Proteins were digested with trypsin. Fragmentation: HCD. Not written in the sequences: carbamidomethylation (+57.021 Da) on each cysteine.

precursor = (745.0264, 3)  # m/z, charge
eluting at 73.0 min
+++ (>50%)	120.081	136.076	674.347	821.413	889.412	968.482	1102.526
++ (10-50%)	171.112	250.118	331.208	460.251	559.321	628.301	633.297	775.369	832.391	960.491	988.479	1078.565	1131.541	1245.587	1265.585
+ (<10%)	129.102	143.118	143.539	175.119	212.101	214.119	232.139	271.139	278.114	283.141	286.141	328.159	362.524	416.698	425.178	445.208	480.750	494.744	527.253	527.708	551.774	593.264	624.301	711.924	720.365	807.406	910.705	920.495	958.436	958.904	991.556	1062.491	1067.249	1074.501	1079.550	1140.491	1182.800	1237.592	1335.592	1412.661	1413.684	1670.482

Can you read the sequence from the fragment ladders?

The uncharged mass of the precursor at m/z 745.0264 (3+) is 2232.057 Da.

y series, read from the C-terminus, starting from water plus a proton (19.018):
y1 175.119: +156.101 = R
y2 232.139: +57.020 = G
y3 331.208: +99.069 = V
y4 460.251: +129.043 = E
y5 559.321: +99.070 = V
y6 674.347: +115.026 = D
y7 821.413: +147.066 = F
y8 968.482: +147.069 = F
y9 1131.541: +163.059 = Y
y10 1245.587: +114.046 = N
From the final y ion to the whole peptide (MH+): 987.48 = an open gap

In the b series, reading runs from the N-terminus and begins at a proton (1.007):
b 527.253: +526.246 = an open gap
b 628.301: +101.048 = T
b 775.369: +147.068 = F
b 832.391: +57.022 = G
b 889.412: +57.021 = G
b 988.479: +99.067 = V
b 1102.526: +114.047 = N
b 1265.585: +163.059 = Y
b 1412.661: +147.076 = F

Reading, N- to C-terminus: (526.246 Da)TFGGVNYFFDVEVGR (unresolved stretches are given as masses).

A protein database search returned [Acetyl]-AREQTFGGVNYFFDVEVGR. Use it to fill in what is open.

- [Acetyl]-AREQ: calculated 526.250, observed 526.246
Whole peptide: calculated 2232.060 Da, measured 2232.057.

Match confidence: 99%
Interpreted peaks: 175.119 [y1+ +R]; 232.139 [y2+ +G]; 331.208 [y3+ +V]; 460.251 [y4+ +E]; 559.321 [y5+ +V]; 674.347 [y6+ +D]; 821.413 [y7+ +F]; 968.482 [y8+ +F]; 1131.541 [y9+ +Y]; 1245.587 [y10+ +N]; 527.253 [b4+]; 628.301 [b5+ +T]; 775.369 [b6+ +F]; 832.391 [b7+ +G]; 416.698 [b7++]; 889.412 [b8+ +G]; 445.208 [b8++]; 988.479 [b9+ +V]; 494.744 [b9++]; 1102.526 [b10+ +N]; 1265.585 [b11+ +Y]; 633.297 [b11++]; 1412.661 [b12+ +F]; 960.491 [a9+]; 1237.592 [a11+]; 214.119 [int(VN)]; 250.118 [int(NY-CO)]; 271.139 [int(GVN)]; 278.114 [int(NY)]; 286.141 [int(EVG)]; 328.159 [int(GGVN)]; 425.178 [int(NYF)]; 120.081 [imm(F)]; 136.076 [imm(Y)]